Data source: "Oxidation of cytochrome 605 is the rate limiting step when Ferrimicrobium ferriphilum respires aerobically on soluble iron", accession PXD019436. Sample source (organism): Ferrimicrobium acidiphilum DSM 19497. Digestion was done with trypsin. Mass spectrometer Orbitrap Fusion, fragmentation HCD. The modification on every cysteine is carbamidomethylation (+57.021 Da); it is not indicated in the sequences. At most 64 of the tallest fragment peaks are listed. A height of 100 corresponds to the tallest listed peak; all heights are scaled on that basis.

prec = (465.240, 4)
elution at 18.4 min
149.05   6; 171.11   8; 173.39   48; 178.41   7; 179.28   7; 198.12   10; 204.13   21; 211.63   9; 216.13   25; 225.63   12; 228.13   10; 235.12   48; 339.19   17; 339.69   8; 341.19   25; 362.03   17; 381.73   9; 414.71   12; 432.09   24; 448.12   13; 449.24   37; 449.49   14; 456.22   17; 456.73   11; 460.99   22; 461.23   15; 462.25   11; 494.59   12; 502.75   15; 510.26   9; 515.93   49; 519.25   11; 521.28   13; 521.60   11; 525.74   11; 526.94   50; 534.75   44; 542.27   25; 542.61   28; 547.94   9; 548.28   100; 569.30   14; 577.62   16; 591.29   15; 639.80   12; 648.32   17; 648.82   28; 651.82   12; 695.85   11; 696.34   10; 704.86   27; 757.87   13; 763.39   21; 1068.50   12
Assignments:
171.11 → internal-IG
198.12 → b2-H2O
204.13 → y2
216.13 → b2
225.63 → b4++
228.13 → internal-LN
235.12 → internal-PH
339.19 → b6++
341.19 → y3
449.24 → parent-CH4SO++++
449.49 → parent-CH4SO++++ 13C
456.22 → y4
460.99 → parent-NH3++++
461.23 → parent-NH3++++ 13C
462.25 → internal-PHLN
502.75 → y10-CH4SO++
515.93 → y14+++
525.74 → y10-H2O++
534.75 → y10++
548.28 → b10++
569.30 → y5
591.29 → y11++
639.80 → y12-NH3++
648.32 → y12++
695.85 → y13-H2O++
696.34 → y13-NH3++
704.86 → y13++
763.39 → y7
1068.50 → y10
Best hit: SKPHLNIGTM(ox)GHIDHGK
Assignment confidence: secure, 99%
Theoretical neutral mass: 1856.9316 Da | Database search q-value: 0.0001 | Measured neutral mass: 1856.931 Da | Residues the ladder does not order: S1-K2, G8-M10, G11-H12, G16-K17